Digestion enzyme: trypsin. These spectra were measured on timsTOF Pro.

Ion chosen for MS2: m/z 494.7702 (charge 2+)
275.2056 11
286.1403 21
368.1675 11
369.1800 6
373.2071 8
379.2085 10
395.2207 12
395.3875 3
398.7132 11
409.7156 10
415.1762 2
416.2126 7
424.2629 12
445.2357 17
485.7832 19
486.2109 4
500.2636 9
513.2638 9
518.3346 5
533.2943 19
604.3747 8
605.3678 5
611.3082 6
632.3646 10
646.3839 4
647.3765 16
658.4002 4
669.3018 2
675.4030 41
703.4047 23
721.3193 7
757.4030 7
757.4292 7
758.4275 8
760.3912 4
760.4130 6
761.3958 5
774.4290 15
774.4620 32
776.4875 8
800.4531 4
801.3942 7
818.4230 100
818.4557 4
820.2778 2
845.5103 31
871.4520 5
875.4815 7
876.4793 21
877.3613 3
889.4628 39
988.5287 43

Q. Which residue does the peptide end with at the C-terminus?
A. K = lysine.

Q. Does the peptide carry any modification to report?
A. No, none.

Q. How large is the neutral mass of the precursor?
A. A neutral mass of 987.526 Da follows from (m/z − 1.00728) × 2.

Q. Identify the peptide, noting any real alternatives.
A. VADADIEKK
P(correct): 0.99
Alternatives: -

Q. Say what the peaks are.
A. 275.2056 -> y2, 286.1403 -> b3, 409.7156 -> y7++, 445.2357 -> y8++, 632.3646 -> y5, 703.4047 -> y6, 801.3942 -> y7-NH3, 818.4230 -> y7, 871.4520 -> y8-H2O, 889.4628 -> y8, 988.5287 -> p